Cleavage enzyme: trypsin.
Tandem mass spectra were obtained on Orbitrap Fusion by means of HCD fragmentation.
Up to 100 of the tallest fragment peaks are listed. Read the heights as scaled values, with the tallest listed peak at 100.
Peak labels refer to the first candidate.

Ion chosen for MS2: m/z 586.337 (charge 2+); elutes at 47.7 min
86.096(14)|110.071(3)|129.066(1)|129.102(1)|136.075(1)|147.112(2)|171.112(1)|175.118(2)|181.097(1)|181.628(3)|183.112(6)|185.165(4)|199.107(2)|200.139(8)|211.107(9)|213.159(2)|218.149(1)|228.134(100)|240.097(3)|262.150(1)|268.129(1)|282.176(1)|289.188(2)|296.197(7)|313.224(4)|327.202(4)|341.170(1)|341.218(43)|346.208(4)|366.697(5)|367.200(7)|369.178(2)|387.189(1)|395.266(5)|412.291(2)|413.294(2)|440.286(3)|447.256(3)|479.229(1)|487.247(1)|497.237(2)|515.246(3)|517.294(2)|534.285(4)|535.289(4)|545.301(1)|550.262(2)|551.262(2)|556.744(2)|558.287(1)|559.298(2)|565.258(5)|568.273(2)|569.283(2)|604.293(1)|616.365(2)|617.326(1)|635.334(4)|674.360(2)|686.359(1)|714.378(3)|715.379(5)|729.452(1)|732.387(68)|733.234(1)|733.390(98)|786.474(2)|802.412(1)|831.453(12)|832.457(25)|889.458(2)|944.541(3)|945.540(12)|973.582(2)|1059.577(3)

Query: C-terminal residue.
Lysine, written K.

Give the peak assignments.
147.112 -> y1 +K | 218.149 -> y2 +A | 289.188 -> y3 +A | 346.208 -> y4 +G | 447.256 -> y5 +T | 534.285 -> y6 +S | 635.334 -> y7 +T | 732.387 -> y8 +P | 366.697 -> y8(2+) | 831.453 -> y9 +V | 944.541 -> y10 +I | 228.134 -> b2 +LN | 341.218 -> b3 +I | 440.286 -> b4 +V | 129.102 -> y1-18 | 617.326 -> y7-18 | 714.378 -> y8-18 | 211.107 -> b2-17 | 200.139 -> a2 | 313.224 -> a3 | 412.291 -> a4 | 129.066 -> internal GA | 171.112 -> internal PT-28 | 181.097 -> internal PT-18 | 185.165 -> internal IV-28 | 199.107 -> internal PT | 213.159 -> internal IV | 327.202 -> internal NIV | 387.189 -> internal PTST | 515.246 -> internal PTSTGA | 86.096 -> immonium L/I

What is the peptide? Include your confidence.
#1 LNIVPTSTGAAK | almost certain

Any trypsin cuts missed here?
No, none.

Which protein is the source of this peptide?
Glyceraldehyde-3-phosphate dehydrogenase GAPA1, chloroplastic (GAPA1, P25856), residues 264 to 275; the same sequence is also encoded elsewhere (other genes: 7).

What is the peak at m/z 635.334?
m/z 635.334, ion y7, the last 7 residues (TSTGAAK), charge 1+.

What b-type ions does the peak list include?
b2, b3 and b4.